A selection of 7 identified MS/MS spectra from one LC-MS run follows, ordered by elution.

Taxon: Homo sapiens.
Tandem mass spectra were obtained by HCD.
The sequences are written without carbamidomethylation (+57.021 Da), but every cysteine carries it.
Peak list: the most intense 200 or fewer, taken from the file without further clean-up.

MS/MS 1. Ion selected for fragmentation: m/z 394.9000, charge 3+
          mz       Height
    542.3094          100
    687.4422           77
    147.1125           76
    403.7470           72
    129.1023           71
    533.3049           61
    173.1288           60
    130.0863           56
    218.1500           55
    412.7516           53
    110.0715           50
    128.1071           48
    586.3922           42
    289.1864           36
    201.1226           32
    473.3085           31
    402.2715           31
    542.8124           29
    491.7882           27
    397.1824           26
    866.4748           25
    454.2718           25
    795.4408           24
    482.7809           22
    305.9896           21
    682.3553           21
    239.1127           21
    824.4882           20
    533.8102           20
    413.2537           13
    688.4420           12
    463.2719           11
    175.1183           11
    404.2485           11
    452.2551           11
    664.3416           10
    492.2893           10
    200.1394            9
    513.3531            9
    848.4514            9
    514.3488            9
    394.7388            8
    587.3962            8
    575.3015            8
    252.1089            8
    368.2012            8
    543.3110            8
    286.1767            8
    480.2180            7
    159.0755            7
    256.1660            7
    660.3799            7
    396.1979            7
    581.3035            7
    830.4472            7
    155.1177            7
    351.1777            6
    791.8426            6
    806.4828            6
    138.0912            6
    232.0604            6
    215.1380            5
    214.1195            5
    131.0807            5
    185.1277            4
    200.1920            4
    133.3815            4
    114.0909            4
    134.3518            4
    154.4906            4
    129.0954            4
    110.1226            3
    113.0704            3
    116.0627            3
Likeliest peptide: VTGTHTLALAAK
Assignment confidence: 99%
Other possibilities: none in contention
Peak assignments:
m/z 147.1125: y(1)
m/z 218.1500: y(2)
m/z 289.1864: y(3)
m/z 402.2715: y(4)
m/z 473.3085: y(5)
m/z 586.3922: y(6)
m/z 687.4422: y(7)
m/z 824.4882: y(8)
m/z 412.7516: y(8) 2+
m/z 463.2719: y(9) 2+
m/z 491.7882: y(10) 2+
m/z 542.3094: y(11) 2+
m/z 201.1226: b(2)
m/z 129.1023: y(1)-H2O
m/z 130.0863: y(1)-NH3
m/z 200.1394: y(2)-H2O
m/z 806.4828: y(8)-H2O
m/z 403.7470: y(8)-H2O 2+
m/z 454.2718: y(9)-H2O 2+
m/z 482.7809: y(10)-H2O 2+
m/z 533.3049: y(11)-H2O 2+
m/z 173.1288: a(2)
m/z 131.0807: int TG-CO
m/z 159.0755: int TG
m/z 185.1277: int LA
m/z 215.1380: int TL
m/z 239.1127: int TH
m/z 256.1660: int ALA
m/z 286.1767: int TLA
m/z 397.1824: int TGTH
m/z 110.0715: imm H
m/z 404.2485: y(8)-H2O 2+ iso1
m/z 413.2537: y(8) 2+ iso1
m/z 492.2893: y(10) 2+ iso1
m/z 533.8102: y(11)-H2O 2+ iso1
m/z 542.8124: y(11) 2+ iso1
m/z 543.3110: y(11) 2+ iso2
m/z 587.3962: y(6) iso1
m/z 688.4420: y(7) iso1

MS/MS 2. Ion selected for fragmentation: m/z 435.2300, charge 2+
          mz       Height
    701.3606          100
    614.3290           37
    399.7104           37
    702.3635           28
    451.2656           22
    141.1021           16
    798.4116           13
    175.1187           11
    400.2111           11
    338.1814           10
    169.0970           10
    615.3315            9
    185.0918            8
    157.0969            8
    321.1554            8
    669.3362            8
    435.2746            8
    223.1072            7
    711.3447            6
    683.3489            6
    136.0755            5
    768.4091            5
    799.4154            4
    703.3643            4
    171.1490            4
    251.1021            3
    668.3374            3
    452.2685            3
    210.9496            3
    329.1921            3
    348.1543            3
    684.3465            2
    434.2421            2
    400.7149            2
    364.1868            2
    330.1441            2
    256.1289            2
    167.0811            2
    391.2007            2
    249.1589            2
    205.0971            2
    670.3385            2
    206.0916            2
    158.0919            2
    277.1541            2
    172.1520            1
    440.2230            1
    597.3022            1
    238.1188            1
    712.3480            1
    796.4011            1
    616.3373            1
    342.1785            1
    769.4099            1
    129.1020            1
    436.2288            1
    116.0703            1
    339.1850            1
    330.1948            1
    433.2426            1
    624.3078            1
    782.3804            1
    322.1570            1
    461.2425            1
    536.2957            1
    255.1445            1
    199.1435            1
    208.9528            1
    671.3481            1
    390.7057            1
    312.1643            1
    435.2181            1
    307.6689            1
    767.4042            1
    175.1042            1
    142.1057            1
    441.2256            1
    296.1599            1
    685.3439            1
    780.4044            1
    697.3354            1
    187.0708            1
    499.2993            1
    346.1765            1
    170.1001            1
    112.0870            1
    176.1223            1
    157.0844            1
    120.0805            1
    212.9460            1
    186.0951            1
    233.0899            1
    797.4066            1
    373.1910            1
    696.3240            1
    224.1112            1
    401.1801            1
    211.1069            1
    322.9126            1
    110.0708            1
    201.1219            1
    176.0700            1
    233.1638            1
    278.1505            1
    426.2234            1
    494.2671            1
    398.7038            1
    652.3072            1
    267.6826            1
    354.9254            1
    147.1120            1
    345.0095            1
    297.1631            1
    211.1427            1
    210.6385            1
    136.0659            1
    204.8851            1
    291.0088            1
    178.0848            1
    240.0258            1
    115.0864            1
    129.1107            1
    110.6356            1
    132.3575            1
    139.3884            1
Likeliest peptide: APSYIYR
Assignment confidence: 99%
Other possibilities: none in contention
Peak assignments:
m/z 175.1187: y(1)
m/z 338.1814: y(2)
m/z 451.2656: y(3)
m/z 614.3290: y(4)
m/z 307.6689: y(4) 2+
m/z 701.3606: y(5)
m/z 798.4116: y(6)
m/z 399.7104: y(6) 2+
m/z 169.0970: b(2)
m/z 256.1289: b(3)
m/z 158.0919: y(1)-NH3
m/z 321.1554: y(2)-NH3
m/z 597.3022: y(4)-NH3
m/z 683.3489: y(5)-H2O
m/z 342.1785: y(5)-H2O 2+
m/z 780.4044: y(6)-H2O
m/z 390.7057: y(6)-H2O 2+
m/z 391.2007: y(6)-NH3 2+
m/z 238.1188: b(3)-H2O
m/z 401.1801: b(4)-H2O
m/z 141.1021: a(2)
m/z 426.2234: precursor-H2O 2+
m/z 157.0969: int PS-CO
m/z 167.0811: int PS-H2O
m/z 185.0918: int PS
m/z 223.1072: int SY-CO
m/z 233.0899: int SY-H2O
m/z 249.1589: int YI-CO
m/z 251.1021: int SY
m/z 277.1541: int YI
m/z 330.1441: int PSY-H2O
m/z 346.1765: int SYI-H2O
m/z 348.1543: int PSY
m/z 364.1868: int SYI
m/z 112.0870: imm R-NH3
m/z 136.0755: imm Y
m/z 142.1057: a(2) iso1
m/z 170.1001: b(2) iso1
m/z 176.1223: y(1) iso1
m/z 186.0951: int PS iso1
m/z 224.1112: int SY-CO iso1
m/z 322.1570: y(2)-NH3 iso1
m/z 339.1850: y(2) iso1
m/z 400.2111: y(6) 2+ iso1
m/z 400.7149: y(6) 2+ iso2
m/z 452.2685: y(3) iso1
m/z 615.3315: y(4) iso1
m/z 616.3373: y(4) iso2
m/z 684.3465: y(5)-H2O iso1
m/z 685.3439: y(5)-H2O iso2
m/z 702.3635: y(5) iso1
m/z 703.3643: y(5) iso2
m/z 799.4154: y(6) iso1

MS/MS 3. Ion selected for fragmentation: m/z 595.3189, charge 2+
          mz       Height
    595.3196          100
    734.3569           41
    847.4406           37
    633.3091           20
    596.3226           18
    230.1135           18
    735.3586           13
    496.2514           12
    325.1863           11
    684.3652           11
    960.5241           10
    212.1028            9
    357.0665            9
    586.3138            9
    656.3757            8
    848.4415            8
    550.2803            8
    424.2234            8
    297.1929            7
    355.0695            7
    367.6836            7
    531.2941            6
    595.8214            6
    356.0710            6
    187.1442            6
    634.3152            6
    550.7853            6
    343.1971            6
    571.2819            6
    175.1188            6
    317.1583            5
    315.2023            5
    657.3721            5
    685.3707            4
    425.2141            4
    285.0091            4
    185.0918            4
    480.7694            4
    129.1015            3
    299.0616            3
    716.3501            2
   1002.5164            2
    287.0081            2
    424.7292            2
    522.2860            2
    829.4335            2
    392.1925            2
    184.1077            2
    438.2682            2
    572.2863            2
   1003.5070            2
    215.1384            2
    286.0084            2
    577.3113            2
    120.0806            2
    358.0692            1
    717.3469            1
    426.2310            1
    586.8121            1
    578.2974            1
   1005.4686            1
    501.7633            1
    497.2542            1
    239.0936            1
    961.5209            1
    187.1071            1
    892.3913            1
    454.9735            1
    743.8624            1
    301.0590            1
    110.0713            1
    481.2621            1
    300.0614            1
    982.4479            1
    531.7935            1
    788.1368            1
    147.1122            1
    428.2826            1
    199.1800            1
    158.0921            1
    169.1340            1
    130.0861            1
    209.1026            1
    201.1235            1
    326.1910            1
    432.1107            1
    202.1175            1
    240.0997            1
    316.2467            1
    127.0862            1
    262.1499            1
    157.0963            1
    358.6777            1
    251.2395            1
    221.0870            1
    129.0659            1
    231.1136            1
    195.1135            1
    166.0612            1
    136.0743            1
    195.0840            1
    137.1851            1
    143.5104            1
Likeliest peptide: GATILTHAYSR
Assignment confidence: 99%
Other possibilities: none in contention
Peak assignments:
m/z 175.1188: y(1)
m/z 262.1499: y(2)
m/z 425.2141: y(3)
m/z 496.2514: y(4)
m/z 633.3091: y(5)
m/z 317.1583: y(5) 2+
m/z 734.3569: y(6)
m/z 367.6836: y(6) 2+
m/z 847.4406: y(7)
m/z 424.2234: y(7) 2+
m/z 960.5241: y(8)
m/z 480.7694: y(8) 2+
m/z 531.2941: y(9) 2+
m/z 129.0659: b(2)
m/z 230.1135: b(3)
m/z 343.1971: b(4)
m/z 158.0921: y(1)-NH3
m/z 716.3501: y(6)-H2O
m/z 358.6777: y(6)-H2O 2+
m/z 829.4335: y(7)-H2O
m/z 522.2860: y(9)-H2O 2+
m/z 212.1028: b(3)-H2O
m/z 325.1863: b(4)-H2O
m/z 438.2682: b(5)-H2O
m/z 202.1175: a(3)
m/z 315.2023: a(4)
m/z 586.3138: precursor-H2O 2+
m/z 595.3196: precursor 2+
m/z 187.1442: int TI-CO
m/z 209.1026: int HA
m/z 215.1384: int TI
m/z 110.0713: imm H
m/z 136.0743: imm Y
m/z 326.1910: b(4)-H2O iso1
m/z 424.7292: y(7) 2+ iso1
m/z 497.2542: y(4) iso1
m/z 531.7935: y(9) 2+ iso1
m/z 586.8121: precursor-H2O 2+ iso1
m/z 595.8214: precursor 2+ iso1
m/z 634.3152: y(5) iso1
m/z 717.3469: y(6)-H2O iso1
m/z 735.3586: y(6) iso1
m/z 848.4415: y(7) iso1
m/z 961.5209: y(8) iso1

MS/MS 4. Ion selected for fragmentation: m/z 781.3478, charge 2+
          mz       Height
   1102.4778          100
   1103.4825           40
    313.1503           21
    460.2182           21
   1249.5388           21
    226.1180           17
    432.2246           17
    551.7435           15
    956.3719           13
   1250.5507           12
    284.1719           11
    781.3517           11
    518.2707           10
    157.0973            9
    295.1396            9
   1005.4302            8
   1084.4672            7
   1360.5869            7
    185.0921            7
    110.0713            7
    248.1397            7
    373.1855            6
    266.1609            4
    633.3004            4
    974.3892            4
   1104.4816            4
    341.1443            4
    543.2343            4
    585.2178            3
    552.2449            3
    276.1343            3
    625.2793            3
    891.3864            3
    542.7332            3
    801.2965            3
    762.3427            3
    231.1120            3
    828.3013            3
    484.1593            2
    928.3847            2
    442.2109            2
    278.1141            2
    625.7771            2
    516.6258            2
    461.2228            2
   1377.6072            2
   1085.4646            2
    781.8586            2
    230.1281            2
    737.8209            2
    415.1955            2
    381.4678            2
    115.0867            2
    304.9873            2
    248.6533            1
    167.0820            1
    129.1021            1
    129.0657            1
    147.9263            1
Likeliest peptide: SPQFPNEEDSFHK
Assignment confidence: 99%
Other possibilities: none in contention
Peak assignments:
m/z 284.1719: y(2)
m/z 518.2707: y(4)
m/z 633.3004: y(5)
m/z 762.3427: y(6)
m/z 891.3864: y(7)
m/z 1005.4302: y(8)
m/z 1102.4778: y(9)
m/z 551.7435: y(9) 2+
m/z 1249.5388: y(10)
m/z 625.2793: y(10) 2+
m/z 1377.6072: y(11)
m/z 185.0921: b(2)
m/z 313.1503: b(3)
m/z 460.2182: b(4)
m/z 129.1021: y(1)-H2O
m/z 266.1609: y(2)-H2O
m/z 1084.4672: y(9)-H2O
m/z 542.7332: y(9)-H2O 2+
m/z 543.2343: y(9)-NH3 2+
m/z 1360.5869: y(11)-NH3
m/z 167.0820: b(2)-H2O
m/z 295.1396: b(3)-H2O
m/z 442.2109: b(4)-H2O
m/z 157.0973: a(2)
m/z 432.2246: a(4)
m/z 781.3517: precursor 2+
m/z 226.1180: int PQ
m/z 248.1397: int QF-CO
m/z 276.1343: int QF
m/z 341.1443: int PNE
m/z 373.1855: int PQF
m/z 585.2178: int PNEED
m/z 110.0713: imm H
m/z 461.2228: b(4) iso1
m/z 552.2449: y(9) 2+ iso1
m/z 625.7771: y(10) 2+ iso1
m/z 781.8586: precursor 2+ iso1
m/z 1085.4646: y(9)-H2O iso1
m/z 1103.4825: y(9) iso1
m/z 1104.4816: y(9) iso2
m/z 1250.5507: y(10) iso1

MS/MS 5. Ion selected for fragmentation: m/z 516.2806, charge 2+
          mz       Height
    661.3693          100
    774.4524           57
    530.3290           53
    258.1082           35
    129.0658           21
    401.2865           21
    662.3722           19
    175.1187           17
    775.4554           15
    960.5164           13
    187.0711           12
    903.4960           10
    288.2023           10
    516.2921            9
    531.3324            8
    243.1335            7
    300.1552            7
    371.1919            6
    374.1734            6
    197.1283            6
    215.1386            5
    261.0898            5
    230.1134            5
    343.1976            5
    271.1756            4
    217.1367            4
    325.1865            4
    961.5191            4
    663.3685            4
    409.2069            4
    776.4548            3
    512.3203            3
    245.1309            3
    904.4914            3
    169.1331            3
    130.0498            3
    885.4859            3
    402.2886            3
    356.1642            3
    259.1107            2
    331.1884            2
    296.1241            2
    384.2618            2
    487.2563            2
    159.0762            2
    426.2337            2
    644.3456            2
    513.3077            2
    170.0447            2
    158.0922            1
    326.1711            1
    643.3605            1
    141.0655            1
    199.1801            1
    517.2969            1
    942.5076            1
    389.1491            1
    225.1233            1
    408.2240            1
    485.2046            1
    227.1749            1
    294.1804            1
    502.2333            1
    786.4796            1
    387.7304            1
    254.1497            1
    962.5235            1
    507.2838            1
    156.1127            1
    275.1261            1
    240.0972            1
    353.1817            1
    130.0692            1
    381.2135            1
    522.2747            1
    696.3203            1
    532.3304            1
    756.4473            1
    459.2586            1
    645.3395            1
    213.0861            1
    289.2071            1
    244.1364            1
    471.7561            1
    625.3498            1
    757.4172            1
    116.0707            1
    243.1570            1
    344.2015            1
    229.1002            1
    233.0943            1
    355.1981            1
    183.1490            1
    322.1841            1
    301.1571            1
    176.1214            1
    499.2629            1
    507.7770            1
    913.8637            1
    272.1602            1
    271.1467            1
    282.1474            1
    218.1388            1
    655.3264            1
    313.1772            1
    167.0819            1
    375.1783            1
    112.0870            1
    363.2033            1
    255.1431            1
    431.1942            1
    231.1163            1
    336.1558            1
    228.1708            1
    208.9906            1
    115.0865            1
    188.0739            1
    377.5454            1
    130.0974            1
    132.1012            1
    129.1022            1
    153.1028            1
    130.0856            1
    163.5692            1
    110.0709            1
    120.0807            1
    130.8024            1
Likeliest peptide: AGELMELIR
Assignment confidence: 99%
Other possibilities: none in contention
Peak assignments:
m/z 175.1187: y(1)
m/z 288.2023: y(2)
m/z 401.2865: y(3)
m/z 530.3290: y(4)
m/z 661.3693: y(5)
m/z 331.1884: y(5) 2+
m/z 774.4524: y(6)
m/z 387.7304: y(6) 2+
m/z 903.4960: y(7)
m/z 960.5164: y(8)
m/z 129.0658: b(2)
m/z 258.1082: b(3)
m/z 371.1919: b(4)
m/z 502.2333: b(5)
m/z 158.0922: y(1)-NH3
m/z 271.1756: y(2)-NH3
m/z 384.2618: y(3)-NH3
m/z 512.3203: y(4)-H2O
m/z 513.3077: y(4)-NH3
m/z 643.3605: y(5)-H2O
m/z 644.3456: y(5)-NH3
m/z 322.1841: y(5)-H2O 2+
m/z 756.4473: y(6)-H2O
m/z 885.4859: y(7)-H2O
m/z 942.5076: y(8)-H2O
m/z 471.7561: y(8)-H2O 2+
m/z 240.0972: b(3)-H2O
m/z 353.1817: b(4)-H2O
m/z 230.1134: a(3)
m/z 343.1976: a(4)
m/z 159.0762: int GE-CO
m/z 187.0711: int GE
m/z 199.1801: int LI-CO
m/z 215.1386: int EL-CO
m/z 217.1367: int LM-CO
m/z 225.1233: int EL-H2O
m/z 227.1749: int LI
m/z 233.0943: int ME-CO
m/z 243.1335: int EL
m/z 245.1309: int LM
m/z 261.0898: int ME
m/z 300.1552: int GEL
m/z 356.1642: int ELM-H2O
m/z 374.1734: int ELM
m/z 431.1942: int GELM
m/z 487.2563: int LMEL
m/z 112.0870: imm R-NH3
m/z 130.0692: b(2) iso1
m/z 176.1214: y(1) iso1
m/z 188.0739: int GE iso1
m/z 218.1388: int LM-CO iso1
m/z 231.1163: a(3) iso1
m/z 244.1364: int EL iso1
m/z 259.1107: b(3) iso1
m/z 289.2071: y(2) iso1
m/z 301.1571: int GEL iso1
m/z 344.2015: a(4) iso1
m/z 375.1783: int ELM iso1
m/z 402.2886: y(3) iso1
m/z 531.3324: y(4) iso1
m/z 662.3722: y(5) iso1
m/z 775.4554: y(6) iso1
m/z 776.4548: y(6) iso2
m/z 904.4914: y(7) iso1
m/z 961.5191: y(8) iso1
m/z 962.5235: y(8) iso2

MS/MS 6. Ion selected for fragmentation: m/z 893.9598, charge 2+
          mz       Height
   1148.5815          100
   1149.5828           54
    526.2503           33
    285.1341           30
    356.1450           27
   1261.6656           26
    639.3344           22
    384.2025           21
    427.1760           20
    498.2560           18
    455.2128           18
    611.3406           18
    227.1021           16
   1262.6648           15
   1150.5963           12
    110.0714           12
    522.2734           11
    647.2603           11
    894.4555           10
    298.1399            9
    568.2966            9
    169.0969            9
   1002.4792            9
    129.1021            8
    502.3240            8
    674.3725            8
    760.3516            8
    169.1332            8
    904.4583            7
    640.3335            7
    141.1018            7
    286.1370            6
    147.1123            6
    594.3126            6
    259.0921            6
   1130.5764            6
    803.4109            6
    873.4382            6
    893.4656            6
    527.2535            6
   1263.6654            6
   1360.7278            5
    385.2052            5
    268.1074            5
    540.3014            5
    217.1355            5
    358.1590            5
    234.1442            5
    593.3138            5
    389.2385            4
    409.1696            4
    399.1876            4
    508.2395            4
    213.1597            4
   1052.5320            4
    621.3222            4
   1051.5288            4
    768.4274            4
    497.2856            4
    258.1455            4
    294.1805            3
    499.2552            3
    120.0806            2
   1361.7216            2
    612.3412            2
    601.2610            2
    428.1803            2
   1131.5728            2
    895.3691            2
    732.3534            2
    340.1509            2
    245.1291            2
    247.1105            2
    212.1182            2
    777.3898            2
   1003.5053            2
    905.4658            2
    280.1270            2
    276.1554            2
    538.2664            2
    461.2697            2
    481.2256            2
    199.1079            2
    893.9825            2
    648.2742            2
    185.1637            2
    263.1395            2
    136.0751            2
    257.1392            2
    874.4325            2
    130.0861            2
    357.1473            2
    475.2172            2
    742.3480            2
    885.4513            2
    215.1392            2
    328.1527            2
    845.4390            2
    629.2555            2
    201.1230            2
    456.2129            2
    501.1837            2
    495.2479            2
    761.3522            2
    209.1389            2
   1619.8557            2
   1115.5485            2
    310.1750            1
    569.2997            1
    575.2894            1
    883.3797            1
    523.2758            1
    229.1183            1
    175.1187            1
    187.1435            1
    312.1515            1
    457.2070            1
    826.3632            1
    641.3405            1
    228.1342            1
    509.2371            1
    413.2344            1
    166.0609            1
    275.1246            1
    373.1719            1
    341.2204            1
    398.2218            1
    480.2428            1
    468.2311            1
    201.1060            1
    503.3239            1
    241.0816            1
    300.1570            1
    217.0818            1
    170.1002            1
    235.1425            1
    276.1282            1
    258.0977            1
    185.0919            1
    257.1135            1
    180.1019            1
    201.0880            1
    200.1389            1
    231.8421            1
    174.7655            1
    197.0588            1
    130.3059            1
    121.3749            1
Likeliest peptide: APEEVLPFTEGDILEK
Assignment confidence: 99%
Other possibilities: none in contention
Peak assignments:
m/z 147.1123: y(1)
m/z 276.1554: y(2)
m/z 389.2385: y(3)
m/z 502.3240: y(4)
m/z 674.3725: y(6)
m/z 803.4109: y(7)
m/z 904.4583: y(8)
m/z 1051.5288: y(9)
m/z 1148.5815: y(10)
m/z 1261.6656: y(11)
m/z 1360.7278: y(12)
m/z 169.0969: b(2)
m/z 298.1399: b(3)
m/z 526.2503: b(5)
m/z 639.3344: b(6)
m/z 129.1021: y(1)-H2O
m/z 130.0861: y(1)-NH3
m/z 258.1455: y(2)-H2O
m/z 1130.5764: y(10)-H2O
m/z 280.1270: b(3)-H2O
m/z 409.1696: b(4)-H2O
m/z 508.2395: b(5)-H2O
m/z 621.3222: b(6)-H2O
m/z 141.1018: a(2)
m/z 498.2560: a(5)
m/z 611.3406: a(6)
m/z 885.4513: precursor-NH3 2+
m/z 185.1637: int VL-CO
m/z 199.1079: int PE-CO
m/z 201.1230: int EV-CO
m/z 213.1597: int VL
m/z 227.1021: int PE
m/z 229.1183: int EV
m/z 241.0816: int EE-H2O
m/z 245.1291: int PF
m/z 259.0921: int EE
m/z 286.1370: int GDI
m/z 340.1509: int EEV-H2O
m/z 356.1450: int PEE
m/z 358.1590: int EEV
m/z 455.2128: int PEEV
m/z 475.2172: int PFTE
m/z 568.2966: int PEEVL
m/z 120.0806: imm F
m/z 170.1002: b(2) iso1
m/z 357.1473: int PEE iso1
m/z 456.2129: int PEEV iso1
m/z 499.2552: a(5) iso1
m/z 503.3239: y(4) iso1
m/z 527.2535: b(5) iso1
m/z 569.2997: int PEEVL iso1
m/z 612.3412: a(6) iso1
m/z 640.3335: b(6) iso1
m/z 641.3405: b(6) iso2
m/z 905.4658: y(8) iso1
m/z 1052.5320: y(9) iso1
m/z 1131.5728: y(10)-H2O iso1
m/z 1149.5828: y(10) iso1
m/z 1150.5963: y(10) iso2
m/z 1262.6648: y(11) iso1
m/z 1263.6654: y(11) iso2
m/z 1361.7216: y(12) iso1

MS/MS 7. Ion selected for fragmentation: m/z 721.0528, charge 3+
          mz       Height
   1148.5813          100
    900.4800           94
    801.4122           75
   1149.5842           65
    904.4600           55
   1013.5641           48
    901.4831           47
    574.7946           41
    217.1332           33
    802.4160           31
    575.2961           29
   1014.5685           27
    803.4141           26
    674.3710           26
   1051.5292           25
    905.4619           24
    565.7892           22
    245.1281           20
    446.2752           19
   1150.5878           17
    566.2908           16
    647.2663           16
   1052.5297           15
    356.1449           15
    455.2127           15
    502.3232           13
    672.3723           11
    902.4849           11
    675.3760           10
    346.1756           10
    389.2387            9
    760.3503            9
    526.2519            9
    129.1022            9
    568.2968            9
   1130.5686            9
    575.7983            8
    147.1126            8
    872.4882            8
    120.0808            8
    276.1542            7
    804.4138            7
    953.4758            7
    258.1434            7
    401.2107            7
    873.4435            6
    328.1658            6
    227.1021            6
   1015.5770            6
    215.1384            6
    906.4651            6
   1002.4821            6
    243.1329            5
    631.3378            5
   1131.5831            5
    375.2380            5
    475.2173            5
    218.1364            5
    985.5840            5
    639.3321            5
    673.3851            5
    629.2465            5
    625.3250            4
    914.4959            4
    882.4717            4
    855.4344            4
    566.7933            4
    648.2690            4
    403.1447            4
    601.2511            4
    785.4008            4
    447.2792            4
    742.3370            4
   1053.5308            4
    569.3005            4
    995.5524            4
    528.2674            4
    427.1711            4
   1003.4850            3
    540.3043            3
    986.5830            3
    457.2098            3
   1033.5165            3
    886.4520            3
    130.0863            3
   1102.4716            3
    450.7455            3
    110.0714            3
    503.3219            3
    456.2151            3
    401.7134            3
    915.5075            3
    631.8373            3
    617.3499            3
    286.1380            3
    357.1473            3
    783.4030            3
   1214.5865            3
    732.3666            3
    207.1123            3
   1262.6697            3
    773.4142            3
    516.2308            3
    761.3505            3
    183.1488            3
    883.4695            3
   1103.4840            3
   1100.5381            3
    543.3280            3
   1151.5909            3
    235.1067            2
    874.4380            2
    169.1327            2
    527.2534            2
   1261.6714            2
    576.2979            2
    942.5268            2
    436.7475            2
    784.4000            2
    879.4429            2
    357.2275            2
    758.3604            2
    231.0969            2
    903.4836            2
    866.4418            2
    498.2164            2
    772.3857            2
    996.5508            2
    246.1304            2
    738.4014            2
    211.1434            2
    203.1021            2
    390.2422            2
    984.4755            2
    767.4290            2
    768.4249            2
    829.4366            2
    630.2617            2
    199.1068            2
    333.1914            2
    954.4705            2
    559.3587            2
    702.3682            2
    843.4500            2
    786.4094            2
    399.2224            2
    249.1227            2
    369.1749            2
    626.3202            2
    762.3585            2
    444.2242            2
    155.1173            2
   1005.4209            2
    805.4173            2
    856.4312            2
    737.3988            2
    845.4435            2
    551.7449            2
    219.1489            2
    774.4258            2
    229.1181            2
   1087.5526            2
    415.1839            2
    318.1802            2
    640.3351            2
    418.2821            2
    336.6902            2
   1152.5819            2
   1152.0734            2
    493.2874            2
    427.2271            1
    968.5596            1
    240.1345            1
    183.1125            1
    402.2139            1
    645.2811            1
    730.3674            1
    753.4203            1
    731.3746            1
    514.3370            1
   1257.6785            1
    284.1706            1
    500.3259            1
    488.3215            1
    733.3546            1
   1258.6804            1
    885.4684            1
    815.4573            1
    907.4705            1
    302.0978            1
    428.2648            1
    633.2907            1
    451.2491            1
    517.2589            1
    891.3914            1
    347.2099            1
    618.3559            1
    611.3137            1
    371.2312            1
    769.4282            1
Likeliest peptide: KFVAPEEVLPFTEGDILEK
Assignment confidence: 99%
Other possibilities: none in contention
Peak assignments:
m/z 147.1126: y(1)
m/z 276.1542: y(2)
m/z 389.2387: y(3)
m/z 502.3232: y(4)
m/z 617.3499: y(5)
m/z 674.3710: y(6)
m/z 904.4600: y(8)
m/z 1051.5292: y(9)
m/z 1148.5813: y(10)
m/z 574.7946: y(10) 2+
m/z 1261.6714: y(11)
m/z 631.3378: y(11) 2+
m/z 375.2380: b(3)
m/z 446.2752: b(4)
m/z 543.3280: b(5)
m/z 672.3723: b(6)
m/z 336.6902: b(6) 2+
m/z 801.4122: b(7)
m/z 401.2107: b(7) 2+
m/z 900.4800: b(8)
m/z 450.7455: b(8) 2+
m/z 1013.5641: b(9)
m/z 1257.6785: b(11)
m/z 129.1022: y(1)-H2O
m/z 130.0863: y(1)-NH3
m/z 258.1434: y(2)-H2O
m/z 371.2312: y(3)-H2O
m/z 785.4008: y(7)-H2O
m/z 886.4520: y(8)-H2O
m/z 444.2242: y(8)-NH3 2+
m/z 1033.5165: y(9)-H2O
m/z 517.2589: y(9)-H2O 2+
m/z 1130.5686: y(10)-H2O
m/z 565.7892: y(10)-H2O 2+
m/z 357.2275: b(3)-H2O
m/z 428.2648: b(4)-H2O
m/z 783.4030: b(7)-H2O
m/z 882.4717: b(8)-H2O
m/z 995.5524: b(9)-H2O
m/z 418.2821: a(4)
m/z 773.4142: a(7)
m/z 872.4882: a(8)
m/z 183.1488: int LP-CO
m/z 199.1068: int PE-CO
m/z 203.1021: int TE-CO
m/z 211.1434: int LP
m/z 215.1384: int LE-CO
m/z 217.1332: int PF-CO
m/z 227.1021: int PE
m/z 229.1181: int EV
m/z 231.0969: int TE
m/z 243.1329: int LE
m/z 245.1281: int PF
m/z 249.1227: int FT
m/z 286.1380: int GDI
m/z 302.0978: int EGD
m/z 318.1802: int FVA
m/z 328.1658: int PFT-H2O
m/z 346.1756: int PFT
m/z 356.1449: int PEE
m/z 399.2224: int GDIL
m/z 403.1447: int TEGD
m/z 415.1839: int EGDI
m/z 455.2127: int PEEV
m/z 475.2173: int PFTE
m/z 568.2968: int PEEVL
m/z 647.2663: int PFTEGD
m/z 120.0808: imm F
m/z 218.1364: int PF-CO iso1
m/z 246.1304: int PF iso1
m/z 357.1473: int PEE iso1
m/z 390.2422: y(3) iso1
m/z 401.7134: b(7) 2+ iso1
m/z 402.2139: b(7) 2+ iso2
m/z 447.2792: b(4) iso1
m/z 451.2491: b(8) 2+ iso1
m/z 456.2151: int PEEV iso1
m/z 503.3219: y(4) iso1
m/z 566.2908: y(10)-H2O 2+ iso1
m/z 566.7933: y(10)-H2O 2+ iso2
m/z 569.3005: int PEEVL iso1
m/z 575.2961: y(10) 2+ iso1
m/z 575.7983: y(10) 2+ iso2
m/z 576.2979: y(10) 2+ iso3
m/z 618.3559: y(5) iso1
m/z 631.8373: y(11) 2+ iso1
m/z 648.2690: int PFTEGD iso1
m/z 675.3760: y(6) iso1
m/z 784.4000: b(7)-H2O iso1
m/z 786.4094: y(7)-H2O iso1
m/z 802.4160: b(7) iso1
m/z 803.4141: b(7) iso2
m/z 804.4138: b(7) iso3
m/z 883.4695: b(8)-H2O iso1
m/z 901.4831: b(8) iso1
m/z 902.4849: b(8) iso2
m/z 903.4836: b(8) iso3
m/z 905.4619: y(8) iso1
m/z 906.4651: y(8) iso2
m/z 907.4705: y(8) iso3
m/z 996.5508: b(9)-H2O iso1
m/z 1014.5685: b(9) iso1
m/z 1015.5770: b(9) iso2
m/z 1052.5297: y(9) iso1
m/z 1053.5308: y(9) iso2
m/z 1149.5842: y(10) iso1
m/z 1150.5878: y(10) iso2
m/z 1151.5909: y(10) iso3
m/z 1258.6804: b(11) iso1
m/z 1262.6697: y(11) iso1